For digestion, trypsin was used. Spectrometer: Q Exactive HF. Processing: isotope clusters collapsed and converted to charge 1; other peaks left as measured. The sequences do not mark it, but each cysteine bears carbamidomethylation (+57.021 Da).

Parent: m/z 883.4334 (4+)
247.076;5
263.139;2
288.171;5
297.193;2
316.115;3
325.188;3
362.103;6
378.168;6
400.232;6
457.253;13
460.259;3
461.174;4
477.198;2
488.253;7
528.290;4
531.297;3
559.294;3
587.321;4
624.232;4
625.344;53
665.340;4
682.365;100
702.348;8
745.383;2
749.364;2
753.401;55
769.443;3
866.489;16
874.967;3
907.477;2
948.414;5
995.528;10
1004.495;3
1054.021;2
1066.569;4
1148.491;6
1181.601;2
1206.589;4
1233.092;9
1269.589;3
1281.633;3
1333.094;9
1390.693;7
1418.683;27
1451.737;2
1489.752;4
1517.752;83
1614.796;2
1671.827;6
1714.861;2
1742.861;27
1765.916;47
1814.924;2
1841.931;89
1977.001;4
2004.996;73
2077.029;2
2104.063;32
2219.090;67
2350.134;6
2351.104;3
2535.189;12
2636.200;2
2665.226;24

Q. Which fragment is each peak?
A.
mz,ion
400.232,y4
457.253,y5
528.290,y6
625.344,y7
682.365,y8
753.401,y9
866.489,y10
995.528,y11
1066.569,y12
1181.601,y13
325.188,b4
1281.633,b13
1418.683,b14
1517.752,b15
1614.796,b16
1671.827,b17
1742.861,b18
1841.931,b19
2004.996,b20
2104.063,b21
2219.090,b22
2350.134,b23
1233.092,b24++
2665.226,b26
665.340,y8-NH3
1206.589,b12-H2O
297.193,a4
1390.693,a14
1489.752,a15
1714.861,a18
1977.001,a20
247.076,internal-DM
263.139,internal-VY
316.115,internal-DAE
362.103,internal-DMD
378.168,internal-YVD
461.174,internal-VDMD
488.253,internal-PGAVY
587.321,internal-PGAVYV

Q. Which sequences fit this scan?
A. LGGPPGRPEYEAGHVPGAVYVDMDAELAGPAGPAGR
Confidence: 99%
Runners-up: none close

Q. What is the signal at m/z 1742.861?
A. Peak at m/z 1742.861, assigned b18: the first 18 residues (LGGPPGRPEYEAGHVPGA), charge 1+.

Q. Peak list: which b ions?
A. b4, b13, b14, b15, b16, b17, b18, b19, b20, b21, b22, b23, b24 and b26.